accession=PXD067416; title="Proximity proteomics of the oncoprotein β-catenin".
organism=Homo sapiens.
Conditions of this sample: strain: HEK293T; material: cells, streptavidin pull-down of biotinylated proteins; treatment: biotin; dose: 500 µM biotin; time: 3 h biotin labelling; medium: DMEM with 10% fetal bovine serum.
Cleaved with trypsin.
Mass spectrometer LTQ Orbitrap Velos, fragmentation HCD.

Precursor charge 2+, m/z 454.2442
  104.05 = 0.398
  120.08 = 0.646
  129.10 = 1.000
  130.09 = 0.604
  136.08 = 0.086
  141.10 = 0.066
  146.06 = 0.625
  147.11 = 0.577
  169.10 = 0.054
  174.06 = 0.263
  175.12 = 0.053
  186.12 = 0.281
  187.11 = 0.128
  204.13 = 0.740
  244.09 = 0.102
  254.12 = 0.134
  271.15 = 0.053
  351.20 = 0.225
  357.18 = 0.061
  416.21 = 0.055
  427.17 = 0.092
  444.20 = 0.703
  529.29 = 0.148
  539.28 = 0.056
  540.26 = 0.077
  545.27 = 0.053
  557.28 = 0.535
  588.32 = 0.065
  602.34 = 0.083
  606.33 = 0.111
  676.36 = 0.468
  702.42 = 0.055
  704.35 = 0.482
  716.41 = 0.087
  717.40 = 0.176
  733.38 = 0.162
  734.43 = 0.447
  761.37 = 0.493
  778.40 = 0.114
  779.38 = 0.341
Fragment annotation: 147.11 (y1) | 204.13 (y2) | 351.20 (y3) | 734.43 (y6) | 174.06 (b1) | 444.20 (b3) | 557.28 (b4) | 704.35 (b5) | 761.37 (b6) | 129.10 (y1-H2O) | 130.09 (y1-NH3) | 186.12 (y2-H2O) | 187.11 (y2-NH3) | 717.40 (y6-NH3) | 427.17 (b3-NH3) | 540.26 (b4-NH3) | 146.06 (a1) | 416.21 (a3) | 529.29 (a4) | 676.36 (a5) | 733.38 (a6) | 271.15 (internal NR) | 104.05 (Imm-M) | 120.08 (Imm-F)
Possible identities:
1) [+42.0106]-MNRLFGK - very strong, 99%
Theoretical neutral mass: 906.4746 Da
Mass error: -0.8 ppm
Backbone bonds with an ion: 5 of 6
From protein: Charged multivesicular body protein 5 (CHMP5, Q9NZZ3)
Position in protein: 1-7
Species: Homo sapiens